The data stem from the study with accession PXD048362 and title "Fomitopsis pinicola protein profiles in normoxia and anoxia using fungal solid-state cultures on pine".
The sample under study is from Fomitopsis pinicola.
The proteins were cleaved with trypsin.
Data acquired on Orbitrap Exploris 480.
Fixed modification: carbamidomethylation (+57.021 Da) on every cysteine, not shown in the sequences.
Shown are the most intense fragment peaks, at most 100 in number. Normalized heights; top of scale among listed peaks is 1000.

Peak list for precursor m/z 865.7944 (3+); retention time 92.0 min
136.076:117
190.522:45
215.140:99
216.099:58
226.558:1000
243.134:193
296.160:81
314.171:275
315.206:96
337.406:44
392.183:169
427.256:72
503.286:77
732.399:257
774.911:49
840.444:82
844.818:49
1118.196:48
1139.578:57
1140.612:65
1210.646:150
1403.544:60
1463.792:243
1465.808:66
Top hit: ELALYDIVNTPGVAADLSHISTPAK
Confidence in the match: toss-up, 45%
Other candidates: ELALYDIVNTPGVAADISHISTPAK [toss-up, 45%]
Mass alone cannot separate the I and L versions.
Observed mass: 2594.361 Da
Peak assignments for the leading candidate: [(314.171, "b3"), (732.399, "y15++"), (1463.792, "y15"), (243.134, "b2"), (392.183, "internal LYD"), (1210.646, "y12"), (136.076, "imm Y"), (215.140, "a2"), (315.206, "y3"), (296.160, "b3-H2O"), (503.286, "y5"), (427.256, "b4"), (216.099, "internal NT")]